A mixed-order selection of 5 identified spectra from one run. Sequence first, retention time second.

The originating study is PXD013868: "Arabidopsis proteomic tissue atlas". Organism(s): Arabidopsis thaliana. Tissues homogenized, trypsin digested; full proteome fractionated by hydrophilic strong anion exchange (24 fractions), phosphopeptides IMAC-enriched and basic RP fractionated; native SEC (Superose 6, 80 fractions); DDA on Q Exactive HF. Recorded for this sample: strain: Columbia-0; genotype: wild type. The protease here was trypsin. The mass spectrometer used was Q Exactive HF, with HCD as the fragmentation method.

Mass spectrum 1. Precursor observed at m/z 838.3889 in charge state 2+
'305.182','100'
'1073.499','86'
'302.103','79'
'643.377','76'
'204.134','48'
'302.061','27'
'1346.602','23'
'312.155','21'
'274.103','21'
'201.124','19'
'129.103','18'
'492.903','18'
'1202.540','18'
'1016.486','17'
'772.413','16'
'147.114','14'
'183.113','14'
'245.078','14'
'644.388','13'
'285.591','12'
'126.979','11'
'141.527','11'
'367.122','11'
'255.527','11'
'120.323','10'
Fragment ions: 129.103 -> y1-H2O+, 147.114 -> y1+, 183.113 -> b2-H2O+, 201.124 -> b2+, 204.134 -> y2+, 245.078 -> internal ED, 274.103 -> internal SEG, 305.182 -> y3+, 312.155 -> b3-H2O+, 643.377 -> y6+, 772.413 -> y7+, 1016.486 -> y9+, 1073.499 -> y10+, 1202.540 -> y11+, 1346.602 -> y13+
Peptide: ISEGSEGEDQ[Deamidated]PQITGK (98%)
Retention time: 41.3 min

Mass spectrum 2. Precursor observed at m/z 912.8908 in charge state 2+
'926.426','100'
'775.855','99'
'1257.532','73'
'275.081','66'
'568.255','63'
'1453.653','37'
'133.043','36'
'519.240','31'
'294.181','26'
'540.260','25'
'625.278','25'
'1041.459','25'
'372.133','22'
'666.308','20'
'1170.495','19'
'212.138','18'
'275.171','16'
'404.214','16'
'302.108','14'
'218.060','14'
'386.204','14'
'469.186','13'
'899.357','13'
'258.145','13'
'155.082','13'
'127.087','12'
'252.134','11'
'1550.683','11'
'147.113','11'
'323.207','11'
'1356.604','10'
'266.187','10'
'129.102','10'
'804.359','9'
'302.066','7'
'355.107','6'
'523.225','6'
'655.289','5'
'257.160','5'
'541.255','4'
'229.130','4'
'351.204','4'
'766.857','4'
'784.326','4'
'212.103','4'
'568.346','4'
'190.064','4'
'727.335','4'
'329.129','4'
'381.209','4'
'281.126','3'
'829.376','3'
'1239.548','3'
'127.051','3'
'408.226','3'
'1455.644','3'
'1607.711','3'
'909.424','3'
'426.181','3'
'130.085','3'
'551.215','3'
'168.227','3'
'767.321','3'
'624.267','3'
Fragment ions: 127.087 -> internal GP-CO, 129.102 -> y1-H2O+, 130.085 -> y1-NH3+, 133.043 -> a1+, 147.113 -> y1+, 155.082 -> internal GP, 190.064 -> a2+, 212.103 -> internal GGP, 218.060 -> b2+, 252.134 -> internal GPP, 257.160 -> y2-H2O+, 258.145 -> y2-NH3+, 275.081 -> b3+, 275.171 -> y2+, 294.181 -> internal PPV, 351.204 -> internal GPPV, 372.133 -> b4+, 386.204 -> y3-H2O+, 404.214 -> y3+, 469.186 -> b5+, 519.240 -> y4+, 540.260 -> a6+, 568.255 -> b6+, 655.289 -> b7+, 666.308 -> y5+, 727.335 -> y12++, 766.857 -> y13-H2O++, 775.855 -> y13++, 784.326 -> b8+, 804.359 -> y14++, 829.376 -> y6+, 899.357 -> b9+, 926.426 -> y7+, 1041.459 -> y8+, 1170.495 -> y9+, 1257.532 -> y10+, 1356.604 -> y11+, 1453.653 -> y12+, 1550.683 -> y13+, 1607.711 -> y14+
Peptide: C[Carbamidomethyl]GGPPVSEDPYFDEQK (99%)
Retention time: 60.8 min

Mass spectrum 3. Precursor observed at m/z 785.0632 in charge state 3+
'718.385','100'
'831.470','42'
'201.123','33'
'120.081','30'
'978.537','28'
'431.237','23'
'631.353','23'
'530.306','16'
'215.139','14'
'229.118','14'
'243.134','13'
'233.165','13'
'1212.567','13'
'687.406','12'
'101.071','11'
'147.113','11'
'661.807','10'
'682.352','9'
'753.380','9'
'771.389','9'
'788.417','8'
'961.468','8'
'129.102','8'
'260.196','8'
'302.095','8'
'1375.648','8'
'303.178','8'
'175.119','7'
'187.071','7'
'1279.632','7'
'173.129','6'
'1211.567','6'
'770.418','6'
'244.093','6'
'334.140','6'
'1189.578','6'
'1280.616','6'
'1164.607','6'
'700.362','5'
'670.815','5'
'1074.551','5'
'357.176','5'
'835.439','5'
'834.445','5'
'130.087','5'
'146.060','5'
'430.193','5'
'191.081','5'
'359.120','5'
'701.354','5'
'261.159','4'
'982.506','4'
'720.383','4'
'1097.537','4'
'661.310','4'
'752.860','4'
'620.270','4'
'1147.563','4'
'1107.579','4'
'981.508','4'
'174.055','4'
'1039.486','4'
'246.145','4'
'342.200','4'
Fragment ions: 101.071 -> imm. Q, 120.081 -> imm. F, 173.129 -> internal IS-CO, 175.119 -> y1+, 187.071 -> internal DA, 201.123 -> internal IS, 215.139 -> a2+, 229.118 -> internal LD, 233.165 -> internal FI-CO, 243.134 -> b2+, 261.159 -> internal FI, 303.178 -> y2+, 334.140 -> internal GEF, 342.200 -> b3+, 430.193 -> internal KDDA, 431.237 -> y3+, 530.306 -> y4+, 631.353 -> y5+, 701.354 -> y6-NH3+, 718.385 -> y6+, 752.860 -> b13-H2O++, 753.380 -> b7-H2O+, 771.389 -> b7+, 831.470 -> y7+, 961.468 -> b8+, 978.537 -> y8+, 1074.551 -> b9+, 1107.579 -> y9+, 1147.563 -> y10-NH3+, 1164.607 -> y10+, 1189.578 -> b10+, 1279.632 -> y11+, 1375.648 -> b12+
Peptide: ELVKDDAW[Trp->Kynurenin]LDGEFISTVQQR (90%)
Retention time: 89.1 min

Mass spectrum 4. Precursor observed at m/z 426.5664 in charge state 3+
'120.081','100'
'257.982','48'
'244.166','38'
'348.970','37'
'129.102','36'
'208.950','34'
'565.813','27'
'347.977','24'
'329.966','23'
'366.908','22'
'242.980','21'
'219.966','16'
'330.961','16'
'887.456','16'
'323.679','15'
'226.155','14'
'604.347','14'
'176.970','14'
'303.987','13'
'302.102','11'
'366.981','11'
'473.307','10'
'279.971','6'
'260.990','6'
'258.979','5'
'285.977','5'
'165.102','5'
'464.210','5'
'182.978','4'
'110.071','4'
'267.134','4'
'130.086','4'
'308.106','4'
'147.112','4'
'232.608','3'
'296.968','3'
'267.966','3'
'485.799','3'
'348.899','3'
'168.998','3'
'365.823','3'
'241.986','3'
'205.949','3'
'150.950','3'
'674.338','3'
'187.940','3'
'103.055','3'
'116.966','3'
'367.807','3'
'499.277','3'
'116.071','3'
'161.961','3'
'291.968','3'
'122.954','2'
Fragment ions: 120.081 -> imm. F, 129.102 -> y1-H2O+, 130.086 -> y1-NH3+, 147.112 -> y1+, 226.155 -> y2-H2O+, 232.608 -> b3++, 244.166 -> y2+, 308.106 -> b2+, 464.210 -> b3+, 473.307 -> y4+, 485.799 -> y8++, 565.813 -> y9++, 604.347 -> y5+, 674.338 -> b5+
Peptide: FC[Carbamidomethyl]RPIMTKPK (99%)
Retention time: 32.4 min

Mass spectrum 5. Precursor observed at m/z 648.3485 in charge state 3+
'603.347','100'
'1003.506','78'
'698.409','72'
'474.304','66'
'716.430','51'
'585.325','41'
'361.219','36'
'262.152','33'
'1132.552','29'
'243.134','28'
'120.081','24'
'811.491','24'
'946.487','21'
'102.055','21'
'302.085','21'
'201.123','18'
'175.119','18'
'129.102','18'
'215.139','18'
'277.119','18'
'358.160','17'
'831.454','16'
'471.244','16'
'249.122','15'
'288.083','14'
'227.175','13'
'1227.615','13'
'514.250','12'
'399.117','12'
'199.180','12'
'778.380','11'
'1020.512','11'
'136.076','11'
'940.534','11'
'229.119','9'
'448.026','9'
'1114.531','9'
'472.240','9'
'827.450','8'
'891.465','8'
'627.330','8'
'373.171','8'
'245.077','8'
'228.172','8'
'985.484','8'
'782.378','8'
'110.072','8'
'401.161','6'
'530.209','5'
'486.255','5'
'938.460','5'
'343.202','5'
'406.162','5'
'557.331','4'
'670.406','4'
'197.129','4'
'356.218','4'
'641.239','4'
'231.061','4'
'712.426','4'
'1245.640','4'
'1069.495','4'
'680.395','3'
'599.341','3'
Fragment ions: 102.055 -> imm. E, 175.119 -> y1+, 199.180 -> internal II-CO, 201.123 -> internal DI-CO, 215.139 -> internal EI-CO, 227.175 -> internal II, 228.172 -> b2+, 229.119 -> internal DI, 231.061 -> internal N[Deamidated]D, 243.134 -> internal EI, 245.077 -> internal DE, 262.152 -> y2+, 288.083 -> internal GN[Deamidated]D, 343.202 -> b3+, 356.218 -> internal EII, 358.160 -> internal DEI, 361.219 -> y3+, 373.171 -> internal KDE, 471.244 -> internal DEII, 472.240 -> b4+, 474.304 -> y4+, 486.255 -> internal KDEI, 557.331 -> a5+, 585.325 -> b5+, 603.347 -> y5+, 680.395 -> b6-H2O+, 698.409 -> b6+, 716.430 -> y6+, 811.491 -> b7+, 831.454 -> y7+, 940.534 -> b8+, 946.487 -> y8+, 1003.506 -> y9+, 1114.531 -> y10-H2O+, 1132.552 -> y10+, 1227.615 -> b11+, 1245.640 -> y11+
Peptide: VKDEIILEGN[Deamidated]DIELVSR (99%)
Retention time: 83.0 min